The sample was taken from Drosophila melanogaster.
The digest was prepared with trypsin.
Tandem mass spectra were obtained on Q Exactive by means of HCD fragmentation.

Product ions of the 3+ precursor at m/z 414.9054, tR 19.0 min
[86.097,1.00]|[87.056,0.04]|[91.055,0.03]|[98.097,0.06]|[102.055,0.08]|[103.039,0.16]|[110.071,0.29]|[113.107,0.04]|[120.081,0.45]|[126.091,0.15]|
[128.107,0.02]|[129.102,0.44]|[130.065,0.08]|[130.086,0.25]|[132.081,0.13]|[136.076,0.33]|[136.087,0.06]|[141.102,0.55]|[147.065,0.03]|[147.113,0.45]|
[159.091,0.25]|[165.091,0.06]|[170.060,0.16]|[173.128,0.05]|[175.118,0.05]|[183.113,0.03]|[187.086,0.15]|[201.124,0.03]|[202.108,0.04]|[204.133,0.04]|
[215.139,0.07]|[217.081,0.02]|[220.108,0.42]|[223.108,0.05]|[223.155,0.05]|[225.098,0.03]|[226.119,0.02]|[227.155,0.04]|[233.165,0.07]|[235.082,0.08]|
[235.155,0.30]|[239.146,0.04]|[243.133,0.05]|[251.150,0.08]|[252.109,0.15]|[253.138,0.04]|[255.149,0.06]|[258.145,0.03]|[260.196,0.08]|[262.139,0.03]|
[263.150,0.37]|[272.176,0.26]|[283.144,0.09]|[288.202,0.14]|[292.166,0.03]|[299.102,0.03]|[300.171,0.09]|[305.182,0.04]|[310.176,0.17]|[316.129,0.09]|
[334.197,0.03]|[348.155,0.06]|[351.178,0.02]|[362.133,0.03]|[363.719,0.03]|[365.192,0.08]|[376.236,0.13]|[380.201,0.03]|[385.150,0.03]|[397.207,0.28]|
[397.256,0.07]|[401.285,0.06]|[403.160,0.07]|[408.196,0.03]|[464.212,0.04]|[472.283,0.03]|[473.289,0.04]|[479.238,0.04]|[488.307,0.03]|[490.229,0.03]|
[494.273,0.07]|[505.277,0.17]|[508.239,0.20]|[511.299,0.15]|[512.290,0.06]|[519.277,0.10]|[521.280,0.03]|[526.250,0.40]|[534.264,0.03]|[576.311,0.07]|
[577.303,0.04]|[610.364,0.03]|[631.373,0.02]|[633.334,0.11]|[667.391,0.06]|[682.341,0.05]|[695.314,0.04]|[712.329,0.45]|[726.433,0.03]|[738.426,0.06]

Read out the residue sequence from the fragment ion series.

The precursor sits at m/z 414.9054 with charge 3+, so the neutral mass is 1241.694 Da.

The y series is read from the C-terminus and starts from water plus a proton (19.018):
y1 147.113: +128.095 = K
y2 260.196: +113.083 = L/I
y3 397.256: +137.060 = H
y4 511.299: +114.043 = N
y5 610.364: +99.065 = V
y6 667.391: +57.027 = G
y7 738.426: +71.035 = A
Subtracting the last y ion from MH+: 504.28 = a gap (residues unknown)

The b ions, taken from the N-terminus, build up from a proton (1.007):
b1 126.091: +125.084 = V with the terminal +26.02
b2 263.150: +137.059 = H
b3 376.236: +113.086 = L/I
b4 505.277: +129.041 = E
b5 576.311: +71.034 = A
b6 633.334: +57.023 = G

The spectrum matches (+26.02)-VHLEAGVNHIK, whose calculated mass is 1241.688 Da. The ladders do not distinguish L from I.

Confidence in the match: good, 85%
Marked peaks: 86.097 [immonium L/I]; 87.056 [immonium N]; 98.097 [a1]; 102.055 [immonium E]; 110.071 [immonium H]; 126.091 [b1]; 129.102 [y1-H2O]; 130.086 [y1-NH3]; 132.081 [b2++]; 147.113 [y1]; 235.155 [a2]; 253.138 [b4++]; 260.196 [y2]; 263.150 [b2]; 334.197 [y6++]; 351.178 [internal VNH]; 365.192 [internal NHI]; 376.236 [b3]; 397.256 [y3]; 408.196 [internal GVNH]; 494.273 [y4-NH3]; 505.277 [b4]; 511.299 [y4]; 576.311 [b5]; 610.364 [y5]; 633.334 [b6]; 667.391 [y6]; 738.426 [y7]